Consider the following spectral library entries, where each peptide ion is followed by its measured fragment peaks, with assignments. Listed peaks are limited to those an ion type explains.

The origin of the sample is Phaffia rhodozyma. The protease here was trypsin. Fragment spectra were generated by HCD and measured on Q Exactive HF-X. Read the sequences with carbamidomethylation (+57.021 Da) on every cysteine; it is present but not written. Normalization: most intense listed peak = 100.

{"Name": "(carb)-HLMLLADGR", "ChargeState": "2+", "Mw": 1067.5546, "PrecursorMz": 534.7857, "ms2": {"110.0715": [38, "immonium H"], "112.0871": [5, "immonium R-NH3"], "153.0770": [27, "a1"], "158.0923": [14, "y1-NH3"], "175.1189": [100, "y1"], "181.0718": [46, "b1"], "232.1403": [70, "y2"], "266.1608": [5, "a2"], "294.1557": [28, "b2"], "347.1673": [4, "y3"], "418.2043": [13, "y4"], "425.1955": [10, "b3"], "513.2818": [27, "y5-H2O"], "526.2702": [5, "precursor-NH3++"], "531.2887": [34, "y5"], "538.2799": [5, "b4"], "644.3727": [50, "y6"], "775.4123": [70, "y7"], "888.4965": [43, "y8"]}}
Confidence: 0.90

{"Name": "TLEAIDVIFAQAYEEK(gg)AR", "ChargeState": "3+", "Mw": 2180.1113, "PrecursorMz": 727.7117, "ms2": {"120.0808": [39, "immonium F"], "136.0756": [5, "immonium Y"], "175.1188": [5, "y1"], "187.1439": [100, "a2"], "215.1389": [37, "b2"], "246.1557": [6, "y2"], "300.1551": [5, "AID internal"], "314.1696": [4, "LEA internal"], "328.1861": [12, "IDV internal"], "344.1791": [10, "b3"], "347.1721": [5, "FAQ internal"], "399.2239": [7, "AIDV internal"], "415.2184": [8, "b4"], "429.1957": [6, "EAID internal"], "488.2939": [5, "y3"], "617.3357": [11, "y4"], "742.3943": [4, "b7"], "746.3782": [16, "y5"], "909.4405": [23, "y6"], "980.4785": [24, "y7"], "1091.5143": [5, "y8-NH3"], "1108.5372": [16, "y8"], "1179.5769": [18, "y9"], "1326.6416": [23, "y10"], "1439.7268": [10, "y11"]}}
Confidence: 0.99

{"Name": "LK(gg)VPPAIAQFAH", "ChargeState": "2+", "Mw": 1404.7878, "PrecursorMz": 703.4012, "ms2": {"110.0715": [16, "immonium H"], "120.0810": [16, "immonium F"], "156.0768": [15, "y1"], "227.1139": [5, "y2"], "356.2289": [24, "b2"], "374.1813": [5, "y3"], "379.2333": [11, "PPAI internal"], "427.3018": [8, "a3"], "438.2712": [4, "b3-NH3"], "450.2719": [6, "PPAIA internal"], "455.2975": [57, "b3"], "476.2560": [23, "y9++"], "485.2150": [5, "y4-NH3"], "502.2402": [5, "y4"], "573.2781": [10, "y5"], "578.3315": [8, "PPAIAQ internal"], "686.3596": [6, "y6"], "757.3982": [7, "y7"], "854.4504": [8, "y8"], "951.5040": [100, "y9"], "1050.5720": [17, "y10"]}}
Confidence: 0.99

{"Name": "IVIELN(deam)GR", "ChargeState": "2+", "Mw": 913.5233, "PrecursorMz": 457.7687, "ms2": {"112.0872": [4, "immonium R-NH3"], "158.0924": [15, "y1-NH3"], "175.1189": [21, "y1"], "185.1648": [44, "a2"], "213.1596": [22, "b2"], "215.1138": [11, "y2-NH3"], "232.1403": [100, "y2"], "347.1673": [11, "y3"], "460.2509": [17, "y4"], "589.2947": [19, "y5"], "702.3778": [45, "y6"], "740.4120": [6, "b7"], "801.4472": [10, "y7"]}}
Confidence: 0.99